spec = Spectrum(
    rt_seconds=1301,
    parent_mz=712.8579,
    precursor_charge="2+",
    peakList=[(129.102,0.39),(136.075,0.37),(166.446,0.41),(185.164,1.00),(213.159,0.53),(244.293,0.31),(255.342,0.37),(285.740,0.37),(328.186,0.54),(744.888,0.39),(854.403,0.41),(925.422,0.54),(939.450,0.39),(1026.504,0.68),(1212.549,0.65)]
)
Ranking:
  IVDATADIAAC[Propionamide]YK [very weak, 35%]
  something else [moderate, 65%]
Measured neutral mass: 1423.701 Da
Ion assignments: 129.102 -> y1-18, 136.075 -> imm(Y), 185.164 -> a2, 213.159 -> b2, 328.186 -> b3, 854.403 -> y7, 1026.504 -> y9, 1212.549 -> y11

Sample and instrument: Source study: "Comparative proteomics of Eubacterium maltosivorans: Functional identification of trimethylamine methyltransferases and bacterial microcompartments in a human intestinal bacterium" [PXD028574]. Organism(s): Eubacterium maltosivorans. Sample details: material: cells; medium: basal medium with 2.5 g/L peptone and 2.5 g/L yeast extract; treatment: carnitine; dose: 20 mM; time: late exponential phase. Enzyme used for proteolysis: trypsin. Run on Orbitrap Exploris 480, fragmented with HCD.